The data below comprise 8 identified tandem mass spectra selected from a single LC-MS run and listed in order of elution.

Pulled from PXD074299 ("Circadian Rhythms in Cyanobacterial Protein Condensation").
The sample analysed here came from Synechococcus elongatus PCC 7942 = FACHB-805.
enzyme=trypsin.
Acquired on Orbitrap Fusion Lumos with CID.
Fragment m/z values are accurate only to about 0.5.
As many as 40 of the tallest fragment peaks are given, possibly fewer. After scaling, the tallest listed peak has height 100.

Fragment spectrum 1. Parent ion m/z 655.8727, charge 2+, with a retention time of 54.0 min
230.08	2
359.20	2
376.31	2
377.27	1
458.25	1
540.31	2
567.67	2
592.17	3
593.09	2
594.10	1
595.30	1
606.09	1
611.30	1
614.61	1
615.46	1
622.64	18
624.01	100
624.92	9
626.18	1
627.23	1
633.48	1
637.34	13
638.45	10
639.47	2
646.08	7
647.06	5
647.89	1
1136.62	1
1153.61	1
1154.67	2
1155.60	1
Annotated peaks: none
Top hit: [TMT6plex]-EVQM[Oxidation]TTK[TMT6plex]
Confidence in the match: high
Source protein: DEAD/DEAH box helicase-like (Synpcc7942_1065, Q31PC4); Protein positions: 204-210

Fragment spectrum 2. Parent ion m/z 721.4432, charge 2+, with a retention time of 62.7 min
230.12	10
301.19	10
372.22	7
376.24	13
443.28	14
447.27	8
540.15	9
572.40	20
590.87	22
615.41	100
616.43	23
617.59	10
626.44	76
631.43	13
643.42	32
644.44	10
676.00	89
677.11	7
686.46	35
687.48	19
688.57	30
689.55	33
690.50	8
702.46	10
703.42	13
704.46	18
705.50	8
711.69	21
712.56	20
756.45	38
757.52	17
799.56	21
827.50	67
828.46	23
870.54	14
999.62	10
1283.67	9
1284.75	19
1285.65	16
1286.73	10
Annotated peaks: 376.24 (y1 +K[TMT6plex]), 447.27 (y2 +A), 615.41 (y4 +PA), 686.46 (y5 +A), 799.56 (y6 +L), 870.54 (y7 +A), 999.62 (y8 +E), 301.19 (b1 +[TMT6plex]-A), 372.22 (b2 +A), 443.28 (b3 +A), 572.40 (b4 +E), 643.42 (b5 +A), 756.45 (b6 +L), 827.50 (b7 +A), 616.43 (y4 isotope), 644.44 (b5 isotope), 687.48 (y5 isotope), 757.52 (b6 isotope), 828.46 (b7 isotope)
Top hit: [TMT6plex]-AAAEALAPAAK[TMT6plex]
Confidence in the match: very high

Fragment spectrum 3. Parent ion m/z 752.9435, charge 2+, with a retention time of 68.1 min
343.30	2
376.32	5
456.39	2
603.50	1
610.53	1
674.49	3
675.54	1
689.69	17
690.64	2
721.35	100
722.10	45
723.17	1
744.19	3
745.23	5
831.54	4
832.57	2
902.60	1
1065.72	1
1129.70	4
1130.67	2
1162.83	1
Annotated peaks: 376.32 (y1 +K[TMT6plex]), 831.54 (y6), 343.30 (b1 +[TMT6plex]-L), 456.39 (b2 +L), 674.49 (b4 +M[Oxidation]A), 1129.70 (b9), 744.19 (p-H2O++), 675.54 (b4 isotope), 832.57 (y6 isotope), 1130.67 (b9 isotope)
Top hit: [TMT6plex]-LLM[Oxidation]APSGVDK[TMT6plex]
Confidence in the match: high
Source protein: Methylthioribulose-1-phosphate dehydratase (mtnB, Q31LP6); Protein positions: 42-51

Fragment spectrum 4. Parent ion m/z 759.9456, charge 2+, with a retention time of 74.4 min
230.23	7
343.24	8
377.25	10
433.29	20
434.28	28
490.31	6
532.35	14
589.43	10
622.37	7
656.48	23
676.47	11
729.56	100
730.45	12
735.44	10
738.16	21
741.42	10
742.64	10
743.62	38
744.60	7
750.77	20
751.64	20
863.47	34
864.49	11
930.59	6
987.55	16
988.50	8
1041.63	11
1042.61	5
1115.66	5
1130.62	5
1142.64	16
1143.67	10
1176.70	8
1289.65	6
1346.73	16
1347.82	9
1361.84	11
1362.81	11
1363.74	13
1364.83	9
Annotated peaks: 656.48 (y6), 1041.63 (y10), 1142.64 (y11 +T), 377.25 (b1 +[TMT6plex]-F), 622.37 (b4 +TGS), 735.44 (b5 +L), 863.47 (b6 +Q), 1130.62 (b9 +PGI), 750.77 (p-H2O++), 864.49 (b6 isotope), 1042.61 (y10 isotope), 1143.67 (y11 isotope)
Top hit: [TMT6plex]-FTGSLQPGITLR
Confidence in the match: very high
Source protein: Aconitate hydratase B (Synpcc7942_0903, Q31PT6); Protein positions: 526-537

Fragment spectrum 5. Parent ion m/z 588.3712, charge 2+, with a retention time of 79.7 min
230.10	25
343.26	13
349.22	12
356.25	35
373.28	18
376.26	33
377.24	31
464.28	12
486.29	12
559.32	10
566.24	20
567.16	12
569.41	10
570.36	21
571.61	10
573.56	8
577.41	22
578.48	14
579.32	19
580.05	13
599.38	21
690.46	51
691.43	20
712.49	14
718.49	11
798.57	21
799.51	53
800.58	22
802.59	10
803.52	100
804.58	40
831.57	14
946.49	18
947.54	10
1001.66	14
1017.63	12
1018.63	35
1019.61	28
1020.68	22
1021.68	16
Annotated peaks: 373.28 (y3 +PTR), 486.29 (y4 +I), 599.38 (y5 +I), 712.49 (y6 +I), 799.51 (y7 +S), 464.28 (b2 +[TMT6plex]-FS), 577.41 (b3 +I), 690.46 (b4 +I), 803.52 (b5 +I), 1001.66 (b7 +PT), 559.32 (b3-H2O), 349.22 (a1), 579.32 (p-H2O++), 691.43 (b4 isotope), 800.58 (y7 isotope), 804.58 (b5 isotope)
Top hit: [TMT6plex]-FSIIIPTR
Confidence in the match: very high
Source protein: Glycosyltransferase 2-like domain-containing protein (Synpcc7942_0053, Q31S84); Protein positions: 4-11

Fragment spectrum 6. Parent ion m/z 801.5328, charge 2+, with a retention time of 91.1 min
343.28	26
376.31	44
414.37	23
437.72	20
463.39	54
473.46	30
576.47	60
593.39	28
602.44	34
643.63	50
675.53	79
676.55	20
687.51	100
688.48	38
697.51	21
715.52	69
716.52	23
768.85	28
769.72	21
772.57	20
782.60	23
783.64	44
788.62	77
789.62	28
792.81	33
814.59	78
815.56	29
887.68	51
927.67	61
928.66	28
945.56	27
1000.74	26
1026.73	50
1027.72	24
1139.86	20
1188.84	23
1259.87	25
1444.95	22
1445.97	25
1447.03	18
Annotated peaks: 376.31 (y1 +K[TMT6plex]), 463.39 (y2 +S), 576.47 (y3 +I), 675.53 (y4 +V), 788.62 (y5 +I), 887.68 (y6 +V), 1000.74 (y7 +L), 1188.84 (y9 +ST), 1259.87 (y10 +A), 343.28 (b1 +[TMT6plex]-L), 414.37 (b2 +A), 602.44 (b4 +ST), 715.52 (b5 +L), 814.59 (b6 +V), 927.67 (b7 +I), 1026.73 (b8 +V), 1139.86 (b9 +I), 697.51 (b5-H2O), 473.46 (a3), 792.81 (p-H2O++), 676.55 (y4 isotope), 716.52 (b5 isotope), 789.62 (y5 isotope), 815.56 (b6 isotope), 928.66 (b7 isotope), 1027.72 (b8 isotope)
Top hit: [TMT6plex]-LASTLVIVISK[TMT6plex]
Confidence in the match: very high
Source protein: Glucose-6-phosphate isomerase (pgi, Q31LL0); Protein positions: 167-177

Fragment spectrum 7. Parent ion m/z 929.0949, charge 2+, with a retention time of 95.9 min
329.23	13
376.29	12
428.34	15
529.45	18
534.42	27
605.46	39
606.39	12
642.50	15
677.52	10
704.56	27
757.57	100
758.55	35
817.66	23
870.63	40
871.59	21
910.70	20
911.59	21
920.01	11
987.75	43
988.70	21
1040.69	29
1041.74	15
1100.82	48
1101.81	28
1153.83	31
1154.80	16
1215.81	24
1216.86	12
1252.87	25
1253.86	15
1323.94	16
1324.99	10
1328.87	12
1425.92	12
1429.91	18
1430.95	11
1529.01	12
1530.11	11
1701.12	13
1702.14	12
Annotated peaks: 376.29 (y1 +K[TMT6plex]), 534.42 (y3 +GT), 605.46 (y4 +A), 704.56 (y5 +V), 817.66 (y6 +L), 987.75 (y8 +GL), 1100.82 (y9 +I), 1215.81 (y10 +D), 1328.87 (y11 +L), 1429.91 (y12 +T), 1529.01 (y13 +V), 329.23 (b1 +[TMT6plex]-V), 428.34 (b2 +V), 529.45 (b3 +T), 642.50 (b4 +L), 757.57 (b5 +D), 870.63 (b6 +I), 1040.69 (b8 +GL), 1153.83 (b9 +L), 1252.87 (b10 +V), 1323.94 (b11 +A), 920.01 (p-H2O++), 606.39 (y4 isotope), 758.55 (b5 isotope), 871.59 (b6 isotope), 988.70 (y8 isotope), 1041.74 (b8 isotope), 1101.81 (y9 isotope), 1154.80 (b9 isotope), 1216.86 (y10 isotope), 1253.86 (b10 isotope), 1324.99 (b11 isotope), 1430.95 (y12 isotope), 1530.11 (y13 isotope)
Top hit: [TMT6plex]-VVTLDIGLLVAGTK[TMT6plex]
Confidence in the match: very high

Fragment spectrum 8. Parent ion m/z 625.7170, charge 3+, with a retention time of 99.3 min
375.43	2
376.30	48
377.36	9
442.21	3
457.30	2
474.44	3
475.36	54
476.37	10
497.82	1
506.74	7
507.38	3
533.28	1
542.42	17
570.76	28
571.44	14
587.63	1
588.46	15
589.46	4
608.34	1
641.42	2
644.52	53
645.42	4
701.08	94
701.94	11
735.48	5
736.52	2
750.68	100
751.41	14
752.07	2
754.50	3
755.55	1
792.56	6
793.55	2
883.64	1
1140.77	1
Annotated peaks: 376.30 (y1 +K[TMT6plex]), 475.36 (y2 +V), 588.46 (y3 +L), 735.48 (y4 +F), 792.56 (y5 +G), 641.42 (b5), 754.50 (b6 +L), 883.64 (b7 +E), 442.21 (b7++), 506.74 (b8++ +E), 570.76 (b10++ +AG), 644.52 (b11++ +F), 701.08 (b12++ +L), 750.68 (b13++ +V), 457.30 (y2-H2O), 542.42 (b9++ or a4), 377.36 (y1 isotope), 476.37 (y2 isotope), 589.46 (y3 isotope), 755.55 (b6 isotope), 793.55 (y5 isotope)
Top hit: [TMT6plex]-AVVAALEEAGFLVK[TMT6plex]
Confidence in the match: very high
Source protein: Valine--tRNA ligase (valS, Q5N3J4); Protein positions: 325-338